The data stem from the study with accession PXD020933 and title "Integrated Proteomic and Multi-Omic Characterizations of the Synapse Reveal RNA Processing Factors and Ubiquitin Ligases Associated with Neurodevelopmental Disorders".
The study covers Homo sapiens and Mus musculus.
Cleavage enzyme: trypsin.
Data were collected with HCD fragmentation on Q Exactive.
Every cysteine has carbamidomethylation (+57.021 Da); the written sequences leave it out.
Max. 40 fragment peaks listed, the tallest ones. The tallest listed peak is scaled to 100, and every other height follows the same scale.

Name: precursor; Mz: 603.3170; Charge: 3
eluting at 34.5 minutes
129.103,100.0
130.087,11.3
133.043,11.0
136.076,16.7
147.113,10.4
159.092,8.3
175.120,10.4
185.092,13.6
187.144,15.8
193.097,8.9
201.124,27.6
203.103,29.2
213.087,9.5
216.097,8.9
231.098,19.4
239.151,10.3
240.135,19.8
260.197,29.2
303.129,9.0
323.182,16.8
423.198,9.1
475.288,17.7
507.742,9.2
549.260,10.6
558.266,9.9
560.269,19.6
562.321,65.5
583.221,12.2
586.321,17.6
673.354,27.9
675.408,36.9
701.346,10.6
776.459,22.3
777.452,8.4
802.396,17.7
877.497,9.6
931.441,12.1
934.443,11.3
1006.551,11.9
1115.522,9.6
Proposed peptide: TEKSNIEETTISSQKI (prob. 99%)
Modifications: none; Share of listed intensity explained: 55%; Cleavages seen: 10 of 15; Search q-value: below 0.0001; Protein: Alpha-internexin (INA, Q16352); Position in protein: 484-499; Observed mass: 1806.929 Da; Order taken from the database: T1-E2, K3-N5, S13-Q14, K15-I16
Peak assignments: 562.32 y5, 675.41 y6, 260.20 y2, 203.10 a2, 673.35 b6, 201.12 int IS, 776.46 y7, 560.27 b5, 231.10 b2, 475.29 y4, 802.40 b7, 931.44 b8, 1006.55 y9, 558.27 b10-H2O 2+, 1115.52 b10-H2O, 877.50 y8, 213.09 b2-H2O, 507.74 b9-H2O 2+, 303.13 int SSQ, 216.10 int SQ